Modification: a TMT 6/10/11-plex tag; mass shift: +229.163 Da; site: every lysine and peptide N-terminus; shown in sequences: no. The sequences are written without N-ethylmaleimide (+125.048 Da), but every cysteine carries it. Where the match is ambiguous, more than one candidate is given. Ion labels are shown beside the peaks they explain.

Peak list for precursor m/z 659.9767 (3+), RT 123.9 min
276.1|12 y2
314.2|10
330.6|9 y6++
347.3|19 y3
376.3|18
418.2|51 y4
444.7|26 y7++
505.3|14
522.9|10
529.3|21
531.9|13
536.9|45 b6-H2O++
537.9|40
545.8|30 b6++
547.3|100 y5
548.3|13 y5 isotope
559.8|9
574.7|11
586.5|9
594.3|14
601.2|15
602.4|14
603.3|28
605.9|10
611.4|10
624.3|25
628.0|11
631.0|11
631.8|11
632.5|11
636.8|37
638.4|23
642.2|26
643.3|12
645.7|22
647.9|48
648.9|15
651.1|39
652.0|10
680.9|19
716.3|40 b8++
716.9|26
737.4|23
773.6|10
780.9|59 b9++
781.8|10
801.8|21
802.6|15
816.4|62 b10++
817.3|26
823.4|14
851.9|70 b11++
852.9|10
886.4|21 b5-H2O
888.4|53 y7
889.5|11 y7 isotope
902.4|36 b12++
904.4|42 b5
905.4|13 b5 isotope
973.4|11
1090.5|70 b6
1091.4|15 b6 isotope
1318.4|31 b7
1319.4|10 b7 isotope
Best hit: MLCDSWCIEAATR (high)
Modifications: only the fixed ones; Calculated monoisotopic mass: 1976.8997 Da; Mass error: +4.3 ppm; Matched intensity: 53%; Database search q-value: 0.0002; Precursor neutral mass: 1976.908 Da

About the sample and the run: The specimen is from Mus musculus. The peptides come from proteins digested with trypsin. Mass spectrometer LTQ Orbitrap Velos, fragmentation CID. Fragment tolerance: 0.5 m/z.